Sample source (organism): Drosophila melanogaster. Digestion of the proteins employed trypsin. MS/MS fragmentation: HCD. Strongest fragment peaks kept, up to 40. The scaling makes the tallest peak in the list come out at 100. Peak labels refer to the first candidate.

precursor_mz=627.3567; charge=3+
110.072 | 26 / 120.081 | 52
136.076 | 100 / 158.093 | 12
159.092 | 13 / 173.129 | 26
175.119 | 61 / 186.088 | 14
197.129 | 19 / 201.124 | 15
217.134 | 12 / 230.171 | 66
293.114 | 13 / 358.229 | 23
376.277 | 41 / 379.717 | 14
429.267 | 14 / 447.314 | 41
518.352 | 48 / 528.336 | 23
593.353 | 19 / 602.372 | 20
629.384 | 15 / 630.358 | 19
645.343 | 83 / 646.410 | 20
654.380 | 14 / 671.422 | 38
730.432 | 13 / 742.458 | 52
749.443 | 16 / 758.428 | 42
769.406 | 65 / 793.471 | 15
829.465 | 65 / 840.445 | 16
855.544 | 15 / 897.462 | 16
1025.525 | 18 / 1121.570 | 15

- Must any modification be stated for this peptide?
  Reportable modification: yes; a TMT 6/10/11-plex tag on the N-terminus and a TMT 6/10/11-plex tag on K13.

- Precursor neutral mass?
  1879.048 Da; that is (m/z − 1.00728) times 3.

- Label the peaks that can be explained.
  y1 376.277
y2 447.314
y3 518.352
y4 646.410
b4 645.343
b5 758.428
b6 829.465
b8 1121.570
y4-17 629.384
a5 730.432
internal YE 293.114
imm Y 136.076
tag ion 230.171

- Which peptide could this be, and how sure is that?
  [TMT6plex]-AESQLAYELQAAK[TMT6plex]
Match confidence: almost certain

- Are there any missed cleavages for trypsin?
  Zero missed sites.

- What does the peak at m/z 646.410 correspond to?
  Ion: y4. m/z: 646.410. Corresponds to the last 4 residues (QAAK), charge 1+.